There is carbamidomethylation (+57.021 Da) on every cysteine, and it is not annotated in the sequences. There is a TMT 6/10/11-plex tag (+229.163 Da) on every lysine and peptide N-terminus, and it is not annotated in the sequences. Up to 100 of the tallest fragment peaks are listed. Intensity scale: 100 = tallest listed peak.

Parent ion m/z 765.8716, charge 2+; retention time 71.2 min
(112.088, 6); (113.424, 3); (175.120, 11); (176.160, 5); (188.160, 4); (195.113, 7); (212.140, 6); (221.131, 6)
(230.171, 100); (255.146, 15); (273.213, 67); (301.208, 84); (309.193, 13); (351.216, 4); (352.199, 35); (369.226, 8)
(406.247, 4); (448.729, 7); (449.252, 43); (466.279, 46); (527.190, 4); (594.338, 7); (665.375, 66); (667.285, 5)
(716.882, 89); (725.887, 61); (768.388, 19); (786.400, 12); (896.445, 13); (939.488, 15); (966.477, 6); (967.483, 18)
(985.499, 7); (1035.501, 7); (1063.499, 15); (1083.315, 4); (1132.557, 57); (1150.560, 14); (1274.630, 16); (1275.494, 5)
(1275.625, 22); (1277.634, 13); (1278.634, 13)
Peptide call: APS[Phospho]WDAGAPPPR 99%
PTMs: phosphorylation on S3 | Elemental formula: C63[13C]4H101N17[15N]O21P | Cleavages seen: 7 of 11 | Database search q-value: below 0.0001 | Protein: G protein-regulated inducer of neurite outgrowth 1 (Gprin1, Q3UNH4) | Location: 712-723 | Precursor neutral mass: 1529.729 Da
Explained peaks:
  175.120 y1
  369.226 y3
  466.279 y4
  594.338 y6
  665.375 y7
  966.477 y9
  301.208 b1
  255.146 y2-NH3
  351.216 y3-H2O
  352.199 y3-NH3
  449.252 y4-NH3
  1035.501 y10-H3PO4
  1132.557 y11-H3PO4
  768.388 b5-H3PO4
  896.445 b7-H3PO4
  967.483 b8-H3PO4
  273.213 a1
  716.882 p-H3PO4 2+
  195.113 PP internal
  112.088 immonium R-NH3
  230.171 whole tag

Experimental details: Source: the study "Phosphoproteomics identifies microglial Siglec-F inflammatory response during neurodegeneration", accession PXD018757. Sample from Mus musculus. The sample: method: TMT labelled, phosphopeptide enrichment, LC-MS/MS. Digestion enzyme: trypsin. Fragmentation: HCD.